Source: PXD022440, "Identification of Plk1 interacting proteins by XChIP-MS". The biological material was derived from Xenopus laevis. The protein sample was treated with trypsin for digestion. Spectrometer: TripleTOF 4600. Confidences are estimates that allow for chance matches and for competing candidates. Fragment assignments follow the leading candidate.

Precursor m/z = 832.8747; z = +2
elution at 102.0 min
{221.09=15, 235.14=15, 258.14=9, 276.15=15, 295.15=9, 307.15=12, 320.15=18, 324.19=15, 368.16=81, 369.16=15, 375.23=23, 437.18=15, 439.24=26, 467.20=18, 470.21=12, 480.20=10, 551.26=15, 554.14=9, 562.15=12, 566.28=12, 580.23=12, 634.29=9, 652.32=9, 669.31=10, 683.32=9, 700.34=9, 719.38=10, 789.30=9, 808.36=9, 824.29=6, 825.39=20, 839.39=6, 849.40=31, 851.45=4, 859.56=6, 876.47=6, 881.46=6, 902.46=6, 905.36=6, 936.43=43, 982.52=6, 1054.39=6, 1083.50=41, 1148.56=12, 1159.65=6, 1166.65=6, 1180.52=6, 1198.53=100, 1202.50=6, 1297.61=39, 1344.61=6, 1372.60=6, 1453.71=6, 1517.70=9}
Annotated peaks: 368.16 b3, 375.23 y3, 849.40 y7, 936.43 y8, 1083.50 y9, 1180.52 y10-H2O, 1198.53 y10, 1297.61 y11, 1517.70 y13
Likeliest peptide: FGYVDFSSEEEVEK (90%)
Modified residues: none
Elemental formula: C75H105N15O28
Theoretical neutral mass: 1663.7253 Da
Share of listed intensity explained: 45%
Bonds covered: 7 of 13
Residues whose order the peaks leave open: G2-Y3, S8-E11, V12-K14